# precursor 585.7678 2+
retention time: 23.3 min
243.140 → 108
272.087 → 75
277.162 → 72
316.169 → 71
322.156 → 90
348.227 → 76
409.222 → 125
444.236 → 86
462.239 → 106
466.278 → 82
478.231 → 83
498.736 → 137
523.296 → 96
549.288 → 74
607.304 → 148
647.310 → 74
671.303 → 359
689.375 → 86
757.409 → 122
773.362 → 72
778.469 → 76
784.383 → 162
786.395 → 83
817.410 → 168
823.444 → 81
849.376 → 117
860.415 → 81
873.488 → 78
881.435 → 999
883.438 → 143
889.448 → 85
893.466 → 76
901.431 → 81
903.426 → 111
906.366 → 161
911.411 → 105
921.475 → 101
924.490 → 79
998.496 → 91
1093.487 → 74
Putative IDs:
- SSDPLYWM(ox)R: 99%
PTMs: oxidation on M8
Molecular formula: C52H75N13O16S
Theoretical neutral mass: 1169.5175 Da
Error: +3.0 ppm
Intensity explained: 43%
Cleavages seen: 5 of 8
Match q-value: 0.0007
Order not shown by the fragments: Y6-W7, M8-R9
Peak identities: b3-H2O 272.087, y2 322.156, y3-CH4SO 444.236, y7^2+ 498.736, y4-CH4SO 607.304, y4 671.303, y5 784.383, b7 849.376, y6 881.435

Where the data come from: Sampled organism(s): Phytophthora nicotianae. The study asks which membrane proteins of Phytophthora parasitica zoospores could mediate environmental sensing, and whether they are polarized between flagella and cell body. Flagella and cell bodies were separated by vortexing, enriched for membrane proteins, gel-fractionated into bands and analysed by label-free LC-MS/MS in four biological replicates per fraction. The sample: material: zoospore flagella membrane fraction; time: zoospore stage; medium: V8 liquid medium, then 2% water agar for 7 days, zoospores released in water; extract: membrane-enriched (Mem-PER), SDS-PAGE gel band in-gel tryptic digest. The proteins underwent trypsin digestion. The instrument was timsTOF Pro.